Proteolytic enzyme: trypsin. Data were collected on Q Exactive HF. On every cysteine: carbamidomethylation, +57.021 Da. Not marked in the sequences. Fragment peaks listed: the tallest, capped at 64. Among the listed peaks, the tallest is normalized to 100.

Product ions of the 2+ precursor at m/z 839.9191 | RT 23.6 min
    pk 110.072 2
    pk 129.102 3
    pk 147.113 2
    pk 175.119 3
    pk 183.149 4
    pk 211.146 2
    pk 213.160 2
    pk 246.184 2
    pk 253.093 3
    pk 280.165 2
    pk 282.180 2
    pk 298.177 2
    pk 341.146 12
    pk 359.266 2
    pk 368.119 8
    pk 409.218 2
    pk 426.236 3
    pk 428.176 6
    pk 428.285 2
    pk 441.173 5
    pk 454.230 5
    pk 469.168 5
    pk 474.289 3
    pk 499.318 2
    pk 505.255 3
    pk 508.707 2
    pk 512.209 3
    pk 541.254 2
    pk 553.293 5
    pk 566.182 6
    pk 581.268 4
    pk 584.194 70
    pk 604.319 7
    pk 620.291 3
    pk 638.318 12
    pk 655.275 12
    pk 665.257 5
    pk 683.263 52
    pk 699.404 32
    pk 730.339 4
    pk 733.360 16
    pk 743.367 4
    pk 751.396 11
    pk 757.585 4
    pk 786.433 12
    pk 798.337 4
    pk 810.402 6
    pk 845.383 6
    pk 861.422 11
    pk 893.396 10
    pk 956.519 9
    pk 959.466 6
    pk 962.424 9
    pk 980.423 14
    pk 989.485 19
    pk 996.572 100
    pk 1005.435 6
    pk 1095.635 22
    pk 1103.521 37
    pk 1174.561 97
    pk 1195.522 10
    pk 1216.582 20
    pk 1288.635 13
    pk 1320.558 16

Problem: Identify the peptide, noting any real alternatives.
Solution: SEDHDVPISPQDIVK
P(correct): 0.99

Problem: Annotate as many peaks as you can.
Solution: 110.07 (imm H), 129.10 (y1-H2O), 147.11 (y1), 183.15 (int(PI-CO)), 211.15 (int(PI)), 213.16 (int(IV)), 246.18 (y2), 253.09 (int(DH)), 280.17 (int(PIS-H2O)), 298.18 (int(PIS)), 341.15 (int(PQD)), 359.27 (y3), 368.12 (int(DHD)), 426.24 (int(ISPQ)), 428.18 (int(SPQD)), 441.17 (a4), 454.23 (int(PQDI)), 469.17 (b4), 474.29 (y4), 566.18 (b5-H2O), 584.19 (b5), 638.32 (int(PISPQD)), 665.26 (b6-H2O), 683.26 (b6), 699.40 (y6), 786.43 (y7), 893.40 (b8), 962.42 (b9-H2O), 980.42 (b9), 996.57 (y9), 1095.64 (y10), 1320.56 (b12)
Looks chimeric with: FGSPIANQQEVCGIR (2+, m/z 838.42): 175.12 (y1), 505.26 (y4), 604.32 (y5), 861.42 (y7), 989.49 (y8), 1103.52 (y9), 1174.56 (y10)